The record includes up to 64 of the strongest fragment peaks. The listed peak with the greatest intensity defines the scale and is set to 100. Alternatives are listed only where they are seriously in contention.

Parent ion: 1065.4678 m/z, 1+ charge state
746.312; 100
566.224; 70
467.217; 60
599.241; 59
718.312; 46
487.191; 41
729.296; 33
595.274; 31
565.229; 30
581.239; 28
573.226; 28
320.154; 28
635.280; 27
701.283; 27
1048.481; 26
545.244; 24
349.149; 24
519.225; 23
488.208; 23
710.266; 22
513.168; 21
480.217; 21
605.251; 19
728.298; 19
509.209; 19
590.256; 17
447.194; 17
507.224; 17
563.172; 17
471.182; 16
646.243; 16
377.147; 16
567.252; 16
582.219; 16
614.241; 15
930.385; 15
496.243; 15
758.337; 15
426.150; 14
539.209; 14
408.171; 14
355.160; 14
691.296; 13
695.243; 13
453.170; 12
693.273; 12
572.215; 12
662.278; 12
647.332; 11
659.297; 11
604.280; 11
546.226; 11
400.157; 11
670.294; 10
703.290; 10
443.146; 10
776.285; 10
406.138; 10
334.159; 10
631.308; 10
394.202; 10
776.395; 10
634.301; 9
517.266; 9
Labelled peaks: y3 = 320.15, y4 = 467.22, y5 = 595.27, y6 = 758.34, b4 = 471.18, b5 = 599.24, b6 = 746.31, b4-H2O = 453.17, b5-H2O = 581.24, b5-NH3 = 582.22, b6-H2O = 728.30, b6-NH3 = 729.30, a6 = 718.31, internal GYQ = 349.15
Proposed peptide: SYGYQFPGF
Conf.: confident
Competing matches: nothing close
Elemental formula: C53H64N10O14
Mass error: +0.2 ppm
Matched intensity: 36%
Bond coverage: 4 of 8
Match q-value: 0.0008
From protein: RNA-binding protein Musashi homolog 2 (MSI2, Q96DH6)
Protein's organism: Homo sapiens

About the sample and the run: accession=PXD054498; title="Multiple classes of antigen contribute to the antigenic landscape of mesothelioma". Species sampled: Homo sapiens. Recorded for this sample: material: pleural effusion cells; clinical group: epithelioid malignant pleural mesothelioma; extract: HLA class I peptides (W6/32 immunoprecipitation). The workflow contained no protease digestion step. The data come from Bruker Daltonics timsTOF series.